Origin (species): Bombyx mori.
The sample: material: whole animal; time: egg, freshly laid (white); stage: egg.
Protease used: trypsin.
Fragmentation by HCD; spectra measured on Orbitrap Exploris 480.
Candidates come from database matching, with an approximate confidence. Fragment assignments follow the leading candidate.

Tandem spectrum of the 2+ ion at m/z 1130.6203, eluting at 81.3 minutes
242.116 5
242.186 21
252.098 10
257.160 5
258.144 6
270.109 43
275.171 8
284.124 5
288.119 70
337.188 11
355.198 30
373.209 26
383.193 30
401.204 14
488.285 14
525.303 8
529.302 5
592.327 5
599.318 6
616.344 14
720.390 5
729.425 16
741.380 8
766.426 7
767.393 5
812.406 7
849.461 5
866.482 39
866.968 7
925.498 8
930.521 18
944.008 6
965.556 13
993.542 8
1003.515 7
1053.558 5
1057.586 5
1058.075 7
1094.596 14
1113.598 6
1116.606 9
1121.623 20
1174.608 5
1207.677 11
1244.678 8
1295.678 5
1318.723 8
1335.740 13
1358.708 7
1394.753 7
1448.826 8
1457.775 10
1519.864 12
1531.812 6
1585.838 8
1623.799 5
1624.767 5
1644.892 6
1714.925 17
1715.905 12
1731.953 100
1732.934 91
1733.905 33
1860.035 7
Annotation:
m/z 275.171: y2
m/z 488.285: y4
m/z 616.344: y5
m/z 729.425: y6
m/z 866.482: y7
m/z 965.556: y8
m/z 1094.596: y9
m/z 1207.677: y10
m/z 1335.740: y11
m/z 1448.826: y12
m/z 1519.864: y13
m/z 1731.953: y15
m/z 1860.035: y16
m/z 930.521: y16^2+
m/z 288.119: b3
m/z 401.204: b4
m/z 529.302: b5
m/z 741.380: b7
m/z 812.406: b8
m/z 925.498: b9
m/z 1053.558: b10
m/z 1295.678: b12
m/z 1394.753: b13
m/z 1531.812: b14
m/z 1644.892: b15
m/z 944.008: b17^2+
m/z 993.542: b18^2+
m/z 257.160: y2-H2O
m/z 258.144: y2-NH3
m/z 599.318: y5-NH3
m/z 849.461: y7-NH3
m/z 1318.723: y11-NH3
m/z 1714.925: y15-NH3
m/z 270.109: b3-H2O
m/z 383.193: b4-H2O
m/z 373.209: a4
m/z 1121.623: parent-H2O^2+
m/z 242.186: internal IK
m/z 284.124: internal PDA
Ranked matches:
- EGTIKPDAIQIEVHLQNVQK, probability 99%
Molecular formula: C99H166N28O32
Monoisotopic mass: 2259.2223 Da
Error: +1.7 ppm
Explained intensity: 67%
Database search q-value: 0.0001
Source protein: 3DE-3beta-reductase (101735876, A0A1B2G267)
Position in protein: 192-211
Taxon: Bombyx mori
Observed mass: 2259.226 Da
Residues the ladder does not order: E1-T3, P6-D7, Q19-K20